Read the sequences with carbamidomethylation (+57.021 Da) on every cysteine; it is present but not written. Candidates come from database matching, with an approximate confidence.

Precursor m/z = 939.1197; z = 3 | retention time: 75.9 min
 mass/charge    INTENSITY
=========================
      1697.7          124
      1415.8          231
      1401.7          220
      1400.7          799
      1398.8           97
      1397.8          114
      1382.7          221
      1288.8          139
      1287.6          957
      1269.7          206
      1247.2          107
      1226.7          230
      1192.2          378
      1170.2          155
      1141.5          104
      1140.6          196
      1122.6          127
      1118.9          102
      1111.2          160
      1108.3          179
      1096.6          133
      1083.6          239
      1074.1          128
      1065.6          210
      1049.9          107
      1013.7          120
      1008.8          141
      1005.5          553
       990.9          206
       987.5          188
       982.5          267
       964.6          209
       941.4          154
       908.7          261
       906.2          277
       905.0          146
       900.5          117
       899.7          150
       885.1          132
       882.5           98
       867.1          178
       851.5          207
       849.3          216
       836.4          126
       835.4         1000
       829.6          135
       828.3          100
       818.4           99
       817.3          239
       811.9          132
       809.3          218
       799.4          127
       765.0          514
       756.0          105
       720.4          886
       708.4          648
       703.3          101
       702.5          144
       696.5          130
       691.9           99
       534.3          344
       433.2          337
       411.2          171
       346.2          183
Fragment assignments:
- 346.2: y3
- 433.2: y4
- 534.3: y5
- 720.4: y6
- 835.4: y7
- 1005.5: y9
- 1415.8: y13
- 708.4: y13(2+)
- 765.0: y14(2+)
- 867.1: y16(2+)
- 1170.2: y21(2+)
- 982.5: b8
- 1083.6: b9
- 1140.6: b10
- 1287.6: b11
- 1400.7: b12
- 1697.7: b15
- 849.3: b15(2+)
- 906.2: b16(2+)
- 941.4: b17(2+)
- 990.9: b18(2+)
- 1192.2: b21(2+)
- 702.5: y6-H2O
- 987.5: y9-H2O
- 756.0: y14-H2O(2+)
- 829.6: y15-H2O(2+)
- 908.7: y17-H2O(2+)
- 1065.6: b9-H2O
- 1122.6: b10-H2O
- 1382.7: b12-H2O
- 691.9: b12-H2O(2+)
- 1226.7: y22(2+) or b22-H2O(2+)
- 836.4: y7+i
- 1141.5: b10+i
- 1288.8: b11+i
- 1401.7: b12+i
Candidate sequences: {"EFSLTCMITGFLPAEIAVDWTSNGR": "99%"}
Modifications: only the fixed ones | Chemical formula: C125H191N31O39S2 | Precursor error: +0.6 ppm | Backbone bonds with an ion: 14 of 24 | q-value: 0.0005 | Neutral mass: 2814.337 Da | Order not shown by the fragments: E1-L4, T5-I8, P13-E15, N23-R25

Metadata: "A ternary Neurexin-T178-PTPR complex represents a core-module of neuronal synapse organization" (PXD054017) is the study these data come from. The study covers Mus musculus and Rattus norvegicus. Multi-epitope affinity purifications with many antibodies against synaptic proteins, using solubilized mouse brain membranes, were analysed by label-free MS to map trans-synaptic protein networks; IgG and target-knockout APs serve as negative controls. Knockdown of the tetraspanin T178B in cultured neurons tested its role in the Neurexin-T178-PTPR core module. The sample: material: brain membrane fraction; genotype: HA-CBLN1 knock-in; treatment: affinity purification with anti-HA-CBLN1; method: Orbitrap Elite, CID top10. Digestion: trypsin. Fragments were measured at unit resolution, so match them within 0.5 m/z.